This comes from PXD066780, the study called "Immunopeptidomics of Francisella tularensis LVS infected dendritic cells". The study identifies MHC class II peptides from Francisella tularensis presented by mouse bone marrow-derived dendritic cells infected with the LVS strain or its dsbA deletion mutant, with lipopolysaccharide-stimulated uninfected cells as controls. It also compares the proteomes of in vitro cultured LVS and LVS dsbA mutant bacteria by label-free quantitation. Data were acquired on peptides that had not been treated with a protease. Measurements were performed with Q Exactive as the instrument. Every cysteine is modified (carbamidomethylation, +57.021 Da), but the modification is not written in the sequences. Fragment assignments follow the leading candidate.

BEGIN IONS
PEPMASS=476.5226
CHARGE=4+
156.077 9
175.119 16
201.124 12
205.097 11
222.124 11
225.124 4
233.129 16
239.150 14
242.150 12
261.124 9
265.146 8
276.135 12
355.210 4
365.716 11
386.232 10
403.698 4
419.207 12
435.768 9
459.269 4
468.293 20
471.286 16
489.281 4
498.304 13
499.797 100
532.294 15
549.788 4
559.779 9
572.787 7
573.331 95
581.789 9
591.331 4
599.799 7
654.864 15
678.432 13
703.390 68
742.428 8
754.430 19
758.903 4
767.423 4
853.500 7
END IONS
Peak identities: 175.119 y1 +R, 459.269 y4 +VAN, 386.232 y7 2+ +VGR, 435.768 y8 2+ +V, 471.286 y9 2+ +A, 499.797 y10 2+ +G, 573.331 y11 2+ +F, 654.864 y12 2+ +Y, 703.390 y13 2+ +P, 767.423 y14 2+ +Q, 242.150 b2 +LQ, 498.304 b4 +KQ, 754.430 y7-NH3, 853.500 y8-NH3, 758.903 y14-NH3 2+, 225.124 b2-NH3, 205.097 int(FG), 233.129 int(PY-CO), 261.124 int(PY), 276.135 int(FGA)
Candidates:
#1 LQKQPYFGAVVGRVANR, probability 0.99
Calculated mass: 1902.0588 Da
Cleavages seen: 11 of 16
Source protein: Galactose mutarotase (Galm, Q8K157)
Order not fixed by the main ion series: L1-Q2, V11-R13, V14-N16